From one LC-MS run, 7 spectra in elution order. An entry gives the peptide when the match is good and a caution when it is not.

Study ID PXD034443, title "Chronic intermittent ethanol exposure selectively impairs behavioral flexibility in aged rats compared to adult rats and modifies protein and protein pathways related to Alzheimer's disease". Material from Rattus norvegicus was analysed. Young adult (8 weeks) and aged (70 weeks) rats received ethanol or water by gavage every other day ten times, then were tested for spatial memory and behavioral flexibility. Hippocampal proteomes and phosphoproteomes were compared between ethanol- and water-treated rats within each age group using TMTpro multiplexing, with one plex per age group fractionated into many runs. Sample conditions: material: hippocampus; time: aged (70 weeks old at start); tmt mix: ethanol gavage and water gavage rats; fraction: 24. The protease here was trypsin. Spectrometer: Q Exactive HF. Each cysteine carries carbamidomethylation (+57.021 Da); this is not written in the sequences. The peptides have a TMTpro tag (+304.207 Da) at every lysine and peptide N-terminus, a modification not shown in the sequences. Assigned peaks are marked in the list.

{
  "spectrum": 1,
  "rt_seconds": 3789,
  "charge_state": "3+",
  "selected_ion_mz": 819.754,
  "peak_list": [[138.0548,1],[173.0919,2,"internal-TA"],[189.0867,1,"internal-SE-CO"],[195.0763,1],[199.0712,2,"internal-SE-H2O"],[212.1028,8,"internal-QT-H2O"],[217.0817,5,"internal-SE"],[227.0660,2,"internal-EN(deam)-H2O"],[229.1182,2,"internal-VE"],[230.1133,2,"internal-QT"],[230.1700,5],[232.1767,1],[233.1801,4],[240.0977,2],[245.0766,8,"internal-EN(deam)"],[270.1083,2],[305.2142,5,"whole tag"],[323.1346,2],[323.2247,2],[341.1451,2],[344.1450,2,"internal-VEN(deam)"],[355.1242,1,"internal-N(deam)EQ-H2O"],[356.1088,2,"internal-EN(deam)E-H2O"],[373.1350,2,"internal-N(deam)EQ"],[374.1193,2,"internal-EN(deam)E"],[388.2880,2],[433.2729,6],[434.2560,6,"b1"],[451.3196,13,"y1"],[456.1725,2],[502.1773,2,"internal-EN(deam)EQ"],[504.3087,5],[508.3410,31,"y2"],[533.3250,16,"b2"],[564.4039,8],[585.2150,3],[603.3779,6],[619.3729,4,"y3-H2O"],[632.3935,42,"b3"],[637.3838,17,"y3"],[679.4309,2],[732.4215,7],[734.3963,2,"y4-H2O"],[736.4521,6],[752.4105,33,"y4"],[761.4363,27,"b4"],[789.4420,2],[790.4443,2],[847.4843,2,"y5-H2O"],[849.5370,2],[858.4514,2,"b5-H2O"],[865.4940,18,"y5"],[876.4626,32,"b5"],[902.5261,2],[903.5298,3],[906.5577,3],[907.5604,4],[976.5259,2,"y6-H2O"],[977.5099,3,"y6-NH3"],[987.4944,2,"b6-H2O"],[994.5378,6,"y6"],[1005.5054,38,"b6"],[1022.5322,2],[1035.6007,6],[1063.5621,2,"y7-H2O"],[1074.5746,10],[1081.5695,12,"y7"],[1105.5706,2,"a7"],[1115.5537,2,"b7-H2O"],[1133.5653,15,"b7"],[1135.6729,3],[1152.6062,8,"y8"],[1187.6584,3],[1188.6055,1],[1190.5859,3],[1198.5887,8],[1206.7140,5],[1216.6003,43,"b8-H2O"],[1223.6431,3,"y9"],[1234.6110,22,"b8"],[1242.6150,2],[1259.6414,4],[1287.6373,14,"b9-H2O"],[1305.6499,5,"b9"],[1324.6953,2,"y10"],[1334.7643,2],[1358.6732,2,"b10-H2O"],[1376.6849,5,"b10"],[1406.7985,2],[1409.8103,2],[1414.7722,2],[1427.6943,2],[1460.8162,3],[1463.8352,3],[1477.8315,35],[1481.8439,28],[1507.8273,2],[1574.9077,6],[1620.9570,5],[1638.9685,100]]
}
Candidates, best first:
1. EVVEN(deam)EQTAASELDEGK (prob. 0.99)
PTMs: deamidation on N5; Molecular formula: C91[13C]14H171N21[15N]4O41; Calculated monoisotopic mass: 2456.2415 Da; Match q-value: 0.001; Species: Rattus norvegicus

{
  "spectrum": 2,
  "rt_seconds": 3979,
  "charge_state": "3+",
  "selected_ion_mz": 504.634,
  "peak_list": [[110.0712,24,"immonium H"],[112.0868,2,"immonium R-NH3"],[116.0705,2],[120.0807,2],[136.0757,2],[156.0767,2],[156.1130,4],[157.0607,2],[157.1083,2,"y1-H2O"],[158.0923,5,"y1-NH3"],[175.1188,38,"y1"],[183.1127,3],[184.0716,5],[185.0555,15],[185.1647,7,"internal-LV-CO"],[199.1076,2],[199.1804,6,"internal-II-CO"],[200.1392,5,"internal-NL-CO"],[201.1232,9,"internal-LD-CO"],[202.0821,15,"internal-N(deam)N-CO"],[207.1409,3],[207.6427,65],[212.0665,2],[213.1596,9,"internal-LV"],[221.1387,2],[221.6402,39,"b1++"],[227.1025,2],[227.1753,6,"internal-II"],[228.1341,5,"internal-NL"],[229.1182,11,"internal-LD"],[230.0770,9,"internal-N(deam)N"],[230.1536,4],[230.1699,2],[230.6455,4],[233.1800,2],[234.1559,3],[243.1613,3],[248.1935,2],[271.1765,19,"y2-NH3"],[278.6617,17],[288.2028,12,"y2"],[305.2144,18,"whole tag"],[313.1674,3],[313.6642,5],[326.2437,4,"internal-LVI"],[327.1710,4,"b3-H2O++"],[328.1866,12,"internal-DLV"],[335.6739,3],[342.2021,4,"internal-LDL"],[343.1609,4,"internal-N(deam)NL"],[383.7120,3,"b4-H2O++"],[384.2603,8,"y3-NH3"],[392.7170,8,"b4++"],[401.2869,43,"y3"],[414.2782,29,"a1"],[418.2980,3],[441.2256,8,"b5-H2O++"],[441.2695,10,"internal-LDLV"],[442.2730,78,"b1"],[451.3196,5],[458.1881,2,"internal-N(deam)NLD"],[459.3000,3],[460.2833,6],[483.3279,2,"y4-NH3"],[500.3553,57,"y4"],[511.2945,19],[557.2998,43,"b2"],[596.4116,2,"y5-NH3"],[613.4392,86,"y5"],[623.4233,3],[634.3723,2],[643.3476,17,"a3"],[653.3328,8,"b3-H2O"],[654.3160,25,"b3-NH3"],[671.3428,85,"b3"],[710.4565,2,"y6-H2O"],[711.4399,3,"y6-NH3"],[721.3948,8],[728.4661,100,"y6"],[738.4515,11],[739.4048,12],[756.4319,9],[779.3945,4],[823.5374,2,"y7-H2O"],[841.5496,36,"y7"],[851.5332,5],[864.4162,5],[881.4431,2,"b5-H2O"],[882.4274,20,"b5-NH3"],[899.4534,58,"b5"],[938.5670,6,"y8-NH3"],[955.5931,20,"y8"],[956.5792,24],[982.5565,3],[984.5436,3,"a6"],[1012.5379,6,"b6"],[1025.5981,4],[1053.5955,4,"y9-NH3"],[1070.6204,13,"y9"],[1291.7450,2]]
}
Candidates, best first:
1. HN(deam)NLDLVIIR (prob. 0.85)
2. HNN(deam)LDLVIIR (prob. 0.15)
These differ only in where the modification sits.
PTMs: deamidation on N2; Molecular formula: C61[13C]7H115N17[15N]2O19; Calculated monoisotopic mass: 1510.8792 Da; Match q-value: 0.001; Species: Rattus norvegicus

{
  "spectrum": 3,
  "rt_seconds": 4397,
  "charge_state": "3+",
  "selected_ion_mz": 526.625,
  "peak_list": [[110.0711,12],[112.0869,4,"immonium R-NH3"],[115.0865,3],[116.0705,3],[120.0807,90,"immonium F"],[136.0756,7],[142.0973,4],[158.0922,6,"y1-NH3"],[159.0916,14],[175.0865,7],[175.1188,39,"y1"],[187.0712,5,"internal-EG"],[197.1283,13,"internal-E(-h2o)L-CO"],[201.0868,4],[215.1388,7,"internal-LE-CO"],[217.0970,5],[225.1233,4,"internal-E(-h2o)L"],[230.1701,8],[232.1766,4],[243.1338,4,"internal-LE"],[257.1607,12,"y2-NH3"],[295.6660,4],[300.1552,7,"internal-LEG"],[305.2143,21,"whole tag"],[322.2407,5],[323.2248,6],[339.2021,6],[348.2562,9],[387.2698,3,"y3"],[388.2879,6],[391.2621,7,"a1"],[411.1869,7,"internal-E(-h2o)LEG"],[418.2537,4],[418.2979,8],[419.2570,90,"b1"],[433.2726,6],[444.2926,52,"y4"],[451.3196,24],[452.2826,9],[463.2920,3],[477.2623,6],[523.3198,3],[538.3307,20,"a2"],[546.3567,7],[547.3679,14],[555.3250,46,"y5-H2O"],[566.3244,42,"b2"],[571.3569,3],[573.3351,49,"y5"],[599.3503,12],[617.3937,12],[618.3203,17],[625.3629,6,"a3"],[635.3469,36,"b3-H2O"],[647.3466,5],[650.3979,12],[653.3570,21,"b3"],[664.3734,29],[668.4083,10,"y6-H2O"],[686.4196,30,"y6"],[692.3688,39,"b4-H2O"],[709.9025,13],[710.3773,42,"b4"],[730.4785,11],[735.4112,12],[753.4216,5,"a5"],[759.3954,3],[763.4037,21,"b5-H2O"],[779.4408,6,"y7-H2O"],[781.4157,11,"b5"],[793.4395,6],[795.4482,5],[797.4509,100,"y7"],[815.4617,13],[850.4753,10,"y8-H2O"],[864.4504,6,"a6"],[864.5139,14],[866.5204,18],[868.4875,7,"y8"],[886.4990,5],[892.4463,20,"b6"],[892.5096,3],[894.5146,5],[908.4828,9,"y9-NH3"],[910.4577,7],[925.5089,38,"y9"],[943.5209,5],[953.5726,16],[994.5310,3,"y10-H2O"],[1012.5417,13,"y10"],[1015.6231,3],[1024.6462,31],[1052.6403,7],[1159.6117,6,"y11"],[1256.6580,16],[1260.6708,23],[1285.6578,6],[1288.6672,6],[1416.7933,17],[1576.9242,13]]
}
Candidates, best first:
1. NFSGAE(-h2o)LEGLVR (prob. 0.85)
PTMs: dehydration on E6; Molecular formula: C64[13C]7H113N17[15N]2O21; Calculated monoisotopic mass: 1576.8534 Da; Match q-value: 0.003

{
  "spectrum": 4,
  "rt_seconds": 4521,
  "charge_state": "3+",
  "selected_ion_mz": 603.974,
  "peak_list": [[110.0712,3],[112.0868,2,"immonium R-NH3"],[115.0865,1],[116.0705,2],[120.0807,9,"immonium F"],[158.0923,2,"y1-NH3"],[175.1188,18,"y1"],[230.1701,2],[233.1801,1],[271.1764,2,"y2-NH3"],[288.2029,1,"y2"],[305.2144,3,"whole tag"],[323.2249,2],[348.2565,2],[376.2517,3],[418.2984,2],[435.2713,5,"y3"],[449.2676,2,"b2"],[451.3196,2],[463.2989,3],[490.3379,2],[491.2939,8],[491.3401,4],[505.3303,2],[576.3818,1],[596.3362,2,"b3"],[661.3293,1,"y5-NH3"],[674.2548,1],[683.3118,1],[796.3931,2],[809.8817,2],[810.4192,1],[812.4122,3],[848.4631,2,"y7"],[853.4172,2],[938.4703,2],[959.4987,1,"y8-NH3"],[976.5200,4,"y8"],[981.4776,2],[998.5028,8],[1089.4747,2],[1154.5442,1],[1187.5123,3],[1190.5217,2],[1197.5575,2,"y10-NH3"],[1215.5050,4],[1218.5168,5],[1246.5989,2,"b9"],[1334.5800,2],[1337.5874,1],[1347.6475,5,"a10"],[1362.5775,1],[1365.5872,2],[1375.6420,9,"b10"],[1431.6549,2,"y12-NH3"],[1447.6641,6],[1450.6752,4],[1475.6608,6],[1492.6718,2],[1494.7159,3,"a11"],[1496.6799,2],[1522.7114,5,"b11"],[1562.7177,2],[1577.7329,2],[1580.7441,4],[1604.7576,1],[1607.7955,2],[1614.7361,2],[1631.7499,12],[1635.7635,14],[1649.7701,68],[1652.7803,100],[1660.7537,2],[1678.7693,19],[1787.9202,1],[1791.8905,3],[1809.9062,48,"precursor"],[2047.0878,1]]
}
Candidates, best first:
1. GSFSEQGINEFLR with a sodium ion in place of a proton (+21.982 Da) (unlocalised) (prob. 0.90)

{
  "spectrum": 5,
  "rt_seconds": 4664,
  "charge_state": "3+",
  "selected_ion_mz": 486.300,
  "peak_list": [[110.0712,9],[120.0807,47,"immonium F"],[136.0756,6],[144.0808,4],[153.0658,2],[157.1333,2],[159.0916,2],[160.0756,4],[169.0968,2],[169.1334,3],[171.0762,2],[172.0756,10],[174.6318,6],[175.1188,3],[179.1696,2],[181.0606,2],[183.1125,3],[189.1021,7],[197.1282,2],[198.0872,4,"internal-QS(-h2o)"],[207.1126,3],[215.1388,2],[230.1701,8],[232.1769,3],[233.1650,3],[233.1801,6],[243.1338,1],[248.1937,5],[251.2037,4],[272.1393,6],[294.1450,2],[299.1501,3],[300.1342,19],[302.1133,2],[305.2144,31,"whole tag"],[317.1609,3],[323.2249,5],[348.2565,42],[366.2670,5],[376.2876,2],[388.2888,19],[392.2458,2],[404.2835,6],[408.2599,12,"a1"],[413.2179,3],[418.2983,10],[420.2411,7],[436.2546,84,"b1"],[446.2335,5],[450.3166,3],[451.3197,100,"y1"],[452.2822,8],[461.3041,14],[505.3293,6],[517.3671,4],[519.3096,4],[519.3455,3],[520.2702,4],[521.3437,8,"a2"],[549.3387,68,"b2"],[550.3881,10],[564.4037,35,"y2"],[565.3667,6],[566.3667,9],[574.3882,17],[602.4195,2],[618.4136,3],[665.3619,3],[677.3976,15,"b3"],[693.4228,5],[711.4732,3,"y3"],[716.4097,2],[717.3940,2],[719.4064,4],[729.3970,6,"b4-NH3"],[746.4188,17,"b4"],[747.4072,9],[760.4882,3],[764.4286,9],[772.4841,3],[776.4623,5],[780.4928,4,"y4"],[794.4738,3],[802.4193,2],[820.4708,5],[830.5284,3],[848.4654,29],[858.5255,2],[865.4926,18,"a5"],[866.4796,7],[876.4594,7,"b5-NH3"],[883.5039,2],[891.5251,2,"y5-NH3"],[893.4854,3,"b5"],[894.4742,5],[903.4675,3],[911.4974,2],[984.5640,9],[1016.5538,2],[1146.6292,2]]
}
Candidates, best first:
1. MLQS(-h2o)FIK (prob. 0.90)
PTMs: dehydration on S4; Molecular formula: C56[13C]14H115N11[15N]4O15S; Calculated monoisotopic mass: 1455.8769 Da; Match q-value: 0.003

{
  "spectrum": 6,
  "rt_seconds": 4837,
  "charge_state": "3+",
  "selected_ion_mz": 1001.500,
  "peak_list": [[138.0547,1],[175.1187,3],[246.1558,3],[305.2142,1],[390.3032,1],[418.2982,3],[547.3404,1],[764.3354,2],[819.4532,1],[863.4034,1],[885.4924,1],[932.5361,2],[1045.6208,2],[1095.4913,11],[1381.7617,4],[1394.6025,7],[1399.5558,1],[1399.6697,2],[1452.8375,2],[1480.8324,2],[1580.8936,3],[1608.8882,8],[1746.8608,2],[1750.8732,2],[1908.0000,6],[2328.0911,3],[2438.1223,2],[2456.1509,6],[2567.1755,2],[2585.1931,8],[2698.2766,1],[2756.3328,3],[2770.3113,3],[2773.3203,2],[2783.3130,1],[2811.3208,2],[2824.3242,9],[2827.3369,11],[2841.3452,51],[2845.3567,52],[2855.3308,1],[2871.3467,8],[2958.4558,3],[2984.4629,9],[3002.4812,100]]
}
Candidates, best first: no confident match

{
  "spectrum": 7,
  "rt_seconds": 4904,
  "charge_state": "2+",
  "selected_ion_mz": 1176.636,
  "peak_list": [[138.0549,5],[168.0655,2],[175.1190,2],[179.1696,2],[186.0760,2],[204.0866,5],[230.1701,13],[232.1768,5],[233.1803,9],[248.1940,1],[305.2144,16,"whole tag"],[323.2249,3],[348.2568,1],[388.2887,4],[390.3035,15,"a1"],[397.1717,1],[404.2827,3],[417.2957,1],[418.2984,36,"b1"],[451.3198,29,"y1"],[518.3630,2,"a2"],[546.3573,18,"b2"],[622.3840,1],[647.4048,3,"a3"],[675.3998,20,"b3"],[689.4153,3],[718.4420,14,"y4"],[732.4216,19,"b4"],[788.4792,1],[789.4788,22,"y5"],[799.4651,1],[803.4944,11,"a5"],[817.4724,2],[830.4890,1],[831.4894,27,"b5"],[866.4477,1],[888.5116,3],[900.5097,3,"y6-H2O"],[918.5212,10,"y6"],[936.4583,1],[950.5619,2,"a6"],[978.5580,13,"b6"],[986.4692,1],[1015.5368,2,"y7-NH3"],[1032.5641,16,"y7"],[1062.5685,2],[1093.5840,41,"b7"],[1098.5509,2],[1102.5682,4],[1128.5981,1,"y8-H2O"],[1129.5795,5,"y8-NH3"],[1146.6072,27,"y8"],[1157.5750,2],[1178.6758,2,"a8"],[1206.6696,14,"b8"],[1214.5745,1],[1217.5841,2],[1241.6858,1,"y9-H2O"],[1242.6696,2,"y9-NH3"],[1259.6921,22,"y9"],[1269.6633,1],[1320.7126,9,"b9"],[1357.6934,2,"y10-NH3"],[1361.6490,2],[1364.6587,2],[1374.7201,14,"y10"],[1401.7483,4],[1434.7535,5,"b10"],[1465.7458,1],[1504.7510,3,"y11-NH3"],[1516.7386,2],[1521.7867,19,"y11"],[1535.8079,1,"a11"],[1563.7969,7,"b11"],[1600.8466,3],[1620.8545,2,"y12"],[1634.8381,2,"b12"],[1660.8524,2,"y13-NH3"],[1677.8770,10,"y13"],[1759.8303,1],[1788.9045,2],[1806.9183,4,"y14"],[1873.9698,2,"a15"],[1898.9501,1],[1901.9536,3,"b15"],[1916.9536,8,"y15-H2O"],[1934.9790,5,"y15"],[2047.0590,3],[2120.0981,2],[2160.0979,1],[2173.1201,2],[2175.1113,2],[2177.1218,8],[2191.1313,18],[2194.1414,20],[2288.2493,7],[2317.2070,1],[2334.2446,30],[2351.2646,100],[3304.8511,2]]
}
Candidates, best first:
1. IQEGVFDINNEAN(-nh3)GIK (prob. 0.70)